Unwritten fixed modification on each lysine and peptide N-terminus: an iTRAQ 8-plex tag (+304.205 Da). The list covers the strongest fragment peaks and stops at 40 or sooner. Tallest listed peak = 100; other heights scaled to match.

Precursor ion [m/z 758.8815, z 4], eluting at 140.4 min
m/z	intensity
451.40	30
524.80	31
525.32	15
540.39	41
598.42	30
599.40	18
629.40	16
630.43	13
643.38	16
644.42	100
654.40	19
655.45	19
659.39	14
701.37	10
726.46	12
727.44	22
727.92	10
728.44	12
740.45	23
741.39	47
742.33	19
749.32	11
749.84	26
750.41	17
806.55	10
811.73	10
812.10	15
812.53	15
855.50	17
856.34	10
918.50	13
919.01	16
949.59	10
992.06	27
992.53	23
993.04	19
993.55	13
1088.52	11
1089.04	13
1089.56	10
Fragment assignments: y1 451.40 | y2 598.42 | b4-H2O 643.38 | y3 727.44 | y9++ 727.92 | y4 855.50 | y4 M+1 856.34 | y13++ 992.06 | b17++ 1089.04
Candidate: LEGGSSN[Deamidated]VFSM[Oxidation]FEQTQIQEFK at M+1
Reliability: weak
Could also be: LEGGSSNVFSM[Oxidation]FEQ[Deamidated]TQIQEFK at M+1 (very weak); LEGGSSN[Deamidated]VFSM[Oxidation]FEQ[Deamidated]TQIQEFK (very weak)
The 1 Da shift has two readings: isotope or deamidation.
Measured neutral mass: 3031.497 Da (M+1 peak)

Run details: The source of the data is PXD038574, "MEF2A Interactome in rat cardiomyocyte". Material from Rattus norvegicus was analysed. Experimental condition: strain: Sprague Dawley; material: primary neonatal cardiomyocytes; treatment: anti-Flag immunoprecipitation; medium: DMEM/F12 with 10% fetal bovine serum; mixed conditions: 3 Flag-MEF2A transfected and 3 non-transfected control IPs. enzyme=trypsin. The measurements used Orbitrap Fusion as the mass spectrometer and CID for fragmentation. Fragment masses are of low resolution, good to about 0.5 m/z.